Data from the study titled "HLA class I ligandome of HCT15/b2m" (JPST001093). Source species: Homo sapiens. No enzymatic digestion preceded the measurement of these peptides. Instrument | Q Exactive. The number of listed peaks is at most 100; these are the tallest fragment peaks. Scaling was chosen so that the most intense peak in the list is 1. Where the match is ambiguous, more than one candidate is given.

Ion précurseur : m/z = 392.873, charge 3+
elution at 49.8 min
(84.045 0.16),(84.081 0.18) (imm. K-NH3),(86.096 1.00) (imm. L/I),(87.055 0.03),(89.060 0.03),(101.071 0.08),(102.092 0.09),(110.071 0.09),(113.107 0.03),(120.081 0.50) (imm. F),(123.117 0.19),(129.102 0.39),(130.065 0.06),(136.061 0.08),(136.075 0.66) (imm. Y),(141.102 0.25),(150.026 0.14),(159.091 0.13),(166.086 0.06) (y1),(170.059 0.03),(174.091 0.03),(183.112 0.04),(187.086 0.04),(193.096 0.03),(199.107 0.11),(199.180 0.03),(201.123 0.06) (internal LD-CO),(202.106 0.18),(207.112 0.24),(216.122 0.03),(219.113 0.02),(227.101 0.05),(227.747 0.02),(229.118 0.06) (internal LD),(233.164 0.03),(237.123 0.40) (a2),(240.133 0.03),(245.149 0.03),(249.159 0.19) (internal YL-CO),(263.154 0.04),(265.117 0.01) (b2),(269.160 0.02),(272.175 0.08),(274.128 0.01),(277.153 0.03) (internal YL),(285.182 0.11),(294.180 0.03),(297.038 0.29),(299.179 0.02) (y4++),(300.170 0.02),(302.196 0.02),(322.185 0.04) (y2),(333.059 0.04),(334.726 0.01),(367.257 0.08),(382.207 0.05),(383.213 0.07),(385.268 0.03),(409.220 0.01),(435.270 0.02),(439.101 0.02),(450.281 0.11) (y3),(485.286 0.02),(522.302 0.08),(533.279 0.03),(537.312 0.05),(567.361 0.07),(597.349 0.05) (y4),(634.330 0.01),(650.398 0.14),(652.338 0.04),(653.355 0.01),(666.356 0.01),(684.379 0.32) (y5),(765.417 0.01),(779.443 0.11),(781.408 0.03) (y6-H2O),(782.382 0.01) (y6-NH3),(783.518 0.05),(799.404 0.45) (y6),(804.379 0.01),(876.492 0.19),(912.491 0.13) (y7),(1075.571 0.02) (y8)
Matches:
1) TYLDSFKRF (very strong)
Modifications: none
Chemical formula: C56H81N13O15
Share of listed intensity explained: 49%
Bond coverage: 8 of 8
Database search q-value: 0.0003
From protein: Beta-1,3-galactosyltransferase 9 (B3GALT9, A8MXE2)
Observed mass: 1175.597 Da
Order not shown by the fragments: none